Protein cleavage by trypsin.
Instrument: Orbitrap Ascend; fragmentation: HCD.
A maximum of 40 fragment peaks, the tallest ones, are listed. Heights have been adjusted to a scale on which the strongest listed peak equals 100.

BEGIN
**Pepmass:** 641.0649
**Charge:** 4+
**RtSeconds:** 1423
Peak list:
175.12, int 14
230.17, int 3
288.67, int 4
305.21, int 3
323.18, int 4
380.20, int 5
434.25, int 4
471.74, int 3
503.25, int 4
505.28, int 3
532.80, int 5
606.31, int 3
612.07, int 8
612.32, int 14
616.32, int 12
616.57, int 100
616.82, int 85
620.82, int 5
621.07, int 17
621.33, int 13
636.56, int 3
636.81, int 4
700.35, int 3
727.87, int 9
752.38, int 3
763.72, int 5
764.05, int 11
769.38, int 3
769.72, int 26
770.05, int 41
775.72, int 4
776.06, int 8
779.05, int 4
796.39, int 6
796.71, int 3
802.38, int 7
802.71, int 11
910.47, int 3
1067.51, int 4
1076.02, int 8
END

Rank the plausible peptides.
[TMTpro]-RDS[Phospho]NLHSSTDK[TMTpro]EQAER
Confidence: firm, 99%
Lower-ranked matches: none

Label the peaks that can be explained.
175.12 [y1], 503.25 [y4], 532.80 [y6 2+], 727.87 [y10 2+], 796.39 [y11 2+], 288.67 [b2 2+], 323.18 [b3-H3PO4 2+], 380.20 [b4-H3PO4 2+], 505.28 [b6-H3PO4 2+], 700.35 [b10-H3PO4 2+], 616.57 [precursor-H3PO4 4+], 636.56 [precursor-H2O 4+], 636.81 [precursor-NH3 4+], 305.21 [intact tag], 616.82 [precursor-H3PO4 4+ 13C]

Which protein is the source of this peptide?
MAP7 domain-containing protein 3 (MAP7D3, Q8IWC1, Homo sapiens), residues 227 to 242.

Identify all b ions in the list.
b2.

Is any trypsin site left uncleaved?
2 in total, after R1 and K11.

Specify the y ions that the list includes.
y1, y4, y6, y10 and y11.